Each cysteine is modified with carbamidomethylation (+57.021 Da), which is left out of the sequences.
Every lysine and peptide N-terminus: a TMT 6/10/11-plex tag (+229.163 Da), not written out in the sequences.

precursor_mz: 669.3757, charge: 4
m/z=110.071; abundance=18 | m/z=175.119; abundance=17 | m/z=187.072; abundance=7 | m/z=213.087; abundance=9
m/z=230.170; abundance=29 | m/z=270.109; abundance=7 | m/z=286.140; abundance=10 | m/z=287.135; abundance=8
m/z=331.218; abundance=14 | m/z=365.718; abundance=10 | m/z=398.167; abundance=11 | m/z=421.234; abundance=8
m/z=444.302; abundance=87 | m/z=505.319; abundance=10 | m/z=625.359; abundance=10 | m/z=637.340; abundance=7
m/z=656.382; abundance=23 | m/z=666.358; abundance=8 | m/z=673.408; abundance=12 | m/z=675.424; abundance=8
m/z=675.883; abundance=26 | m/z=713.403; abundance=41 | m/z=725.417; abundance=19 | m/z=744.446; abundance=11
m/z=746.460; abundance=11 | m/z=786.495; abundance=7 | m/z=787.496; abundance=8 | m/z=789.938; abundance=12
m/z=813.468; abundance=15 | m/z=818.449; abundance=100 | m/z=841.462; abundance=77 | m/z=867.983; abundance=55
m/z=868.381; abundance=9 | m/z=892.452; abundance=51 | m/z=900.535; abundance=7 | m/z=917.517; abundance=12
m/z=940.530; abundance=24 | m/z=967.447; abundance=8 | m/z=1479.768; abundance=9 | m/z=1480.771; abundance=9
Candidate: TLPN[Deamidated]GQVVGEVTKPETINYR
ID confidence: 0.95
PTMs: deamidation on N4
Monoisotopic mass: 2673.4743 Da
Explained intensity: 81%
Bond coverage: 14 of 19
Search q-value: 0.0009
Neutral mass: 2673.474 Da
Labelled peaks: 818.449 (y12^2) | 444.302 (b2) | 841.462 (b6) | 867.983 (y13^2) | 892.452 (y7) | 713.403 (b5) | 230.170 (tag ion) | 675.883 (y9^2) | 940.530 (b7) | 656.382 (b4) | 725.417 (y10^2) | 175.119 (y1) | 813.468 (a6) | 331.218 (b1) | 789.938 (y11^2) | 917.517 (y14^2) | 398.167 (int PN[Deamidated]GQ) | 625.359 (y8^2) | 286.140 (int VGE) | 213.087 (int PN[Deamidated]) | 666.358 (y5) | 187.072 (int GE) | 270.109 (int PN[Deamidated]G)

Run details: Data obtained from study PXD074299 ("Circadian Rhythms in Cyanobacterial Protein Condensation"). The origin of the sample is Synechococcus elongatus PCC 7942 = FACHB-805. Experimental condition: strain: PCC 7942; time: dawn; extract: soluble supernatant fraction. Digest: trypsin. The peptide ions were fragmented by HCD; the mass spectrometer was Orbitrap Fusion Lumos.